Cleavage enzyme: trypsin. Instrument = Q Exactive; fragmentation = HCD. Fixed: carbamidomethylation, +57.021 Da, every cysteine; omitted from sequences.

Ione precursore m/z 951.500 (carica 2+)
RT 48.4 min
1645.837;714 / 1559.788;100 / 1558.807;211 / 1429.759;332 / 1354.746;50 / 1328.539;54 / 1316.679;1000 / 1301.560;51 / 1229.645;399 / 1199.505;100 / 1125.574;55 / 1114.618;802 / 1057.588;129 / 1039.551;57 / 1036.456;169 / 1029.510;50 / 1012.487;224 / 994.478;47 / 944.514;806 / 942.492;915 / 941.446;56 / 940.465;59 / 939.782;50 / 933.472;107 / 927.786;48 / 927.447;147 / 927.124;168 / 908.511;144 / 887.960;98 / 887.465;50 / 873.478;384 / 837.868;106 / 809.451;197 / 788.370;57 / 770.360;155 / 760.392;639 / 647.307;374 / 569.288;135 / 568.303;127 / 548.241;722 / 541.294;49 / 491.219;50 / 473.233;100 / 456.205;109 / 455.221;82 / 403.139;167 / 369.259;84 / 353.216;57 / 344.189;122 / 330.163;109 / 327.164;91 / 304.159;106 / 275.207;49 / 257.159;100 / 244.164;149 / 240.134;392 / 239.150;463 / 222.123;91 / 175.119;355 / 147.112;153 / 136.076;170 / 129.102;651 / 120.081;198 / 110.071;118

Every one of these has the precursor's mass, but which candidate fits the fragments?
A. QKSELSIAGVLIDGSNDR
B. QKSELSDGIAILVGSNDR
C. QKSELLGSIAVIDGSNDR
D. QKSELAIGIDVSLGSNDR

B, sequence QKSELSDGIAILVGSNDR.

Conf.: 0.99
Ion assignments: y1 at 175.119 | b2-H2O at 239.150 | b2-NH3 at 240.134 | b2 at 257.159 | b3-NH3 at 327.164 | int SEL at 330.163 | b3 at 344.189 | b4-H2O at 455.221 | b4-NH3 at 456.205 | b4 at 473.233 | y4 at 491.219 | y5 at 548.241 | b5-H2O at 568.303 | b5-NH3 at 569.288 | y6 at 647.307 | y7 at 760.392 | b7-H2O at 770.360 | b7 at 788.370 | y8 at 873.478 | y17++ at 887.465 | y17++ isotope at 887.960 | b9-H2O at 940.465 | b9-NH3 at 941.446 | precursor-H2O++ at 942.492 | y9 at 944.514 | b10-NH3 at 1012.487 | b10 at 1029.510 | y10 at 1057.588 | y11 at 1114.618 | b11-NH3 at 1125.574 | y12 at 1229.645 | y13 at 1316.679 | b13 at 1354.746 | y14 at 1429.759 | y15 at 1558.807 | y16 at 1645.837